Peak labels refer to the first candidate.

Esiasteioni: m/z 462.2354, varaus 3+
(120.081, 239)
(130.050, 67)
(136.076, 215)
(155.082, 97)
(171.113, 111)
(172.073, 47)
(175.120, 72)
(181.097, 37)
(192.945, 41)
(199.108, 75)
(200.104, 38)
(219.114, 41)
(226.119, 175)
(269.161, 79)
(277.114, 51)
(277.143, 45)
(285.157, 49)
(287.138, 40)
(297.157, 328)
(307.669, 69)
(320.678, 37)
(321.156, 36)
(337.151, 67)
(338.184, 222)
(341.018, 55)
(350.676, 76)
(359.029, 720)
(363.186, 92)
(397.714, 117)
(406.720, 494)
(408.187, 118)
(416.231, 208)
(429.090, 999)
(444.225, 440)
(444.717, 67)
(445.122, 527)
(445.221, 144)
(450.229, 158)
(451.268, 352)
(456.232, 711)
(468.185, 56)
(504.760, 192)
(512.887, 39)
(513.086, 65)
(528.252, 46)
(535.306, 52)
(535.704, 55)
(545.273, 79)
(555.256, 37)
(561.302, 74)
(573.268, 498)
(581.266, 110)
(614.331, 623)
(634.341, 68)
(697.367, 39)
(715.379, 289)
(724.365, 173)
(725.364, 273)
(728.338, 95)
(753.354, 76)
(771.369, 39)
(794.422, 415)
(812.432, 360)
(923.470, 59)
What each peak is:
175.120	y1
338.184	y2
451.268	y3
614.331	y4
307.669	y4++
715.379	y5
812.432	y6
406.720	y6++
155.082	b2
226.119	b3
297.157	b4
444.225	b5
573.268	b6
771.369	b8
321.156	y2-NH3
697.367	y5-H2O
794.422	y6-H2O
397.714	y6-H2O++
923.470	y7-H2O
555.256	b6-H2O
753.354	b8-H2O
269.161	a4
416.231	a5
545.273	a6
456.232	precursor-H2O+++
171.113	internal-PT-CO
181.097	internal-PT-H2O
199.108	internal-PT
200.104	internal-GAA
219.114	internal-AF
120.081	imm. F
136.076	imm. Y
Leading candidate: PGAAFEPTYIYR
Probability: 99%
PTMs: none
Theoretical neutral mass: 1383.6823 Da
Error: +1.5 ppm
Intensity explained: 59%
From protein: Ubiquitin carboxyl-terminal hydrolase 10 (USP10, Q14694)
Location: 495-506
Measured neutral mass: 1383.684 Da
Order not shown by the fragments: P1-G2
Probably mixed in: DSHQLFIGNLPHEVDK (4+), giving b4 468.185, b5 581.266, y6 724.365, b6 728.338

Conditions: The sample comes from Homo sapiens. Enzyme used for proteolysis: trypsin. Fragmentation method: HCD.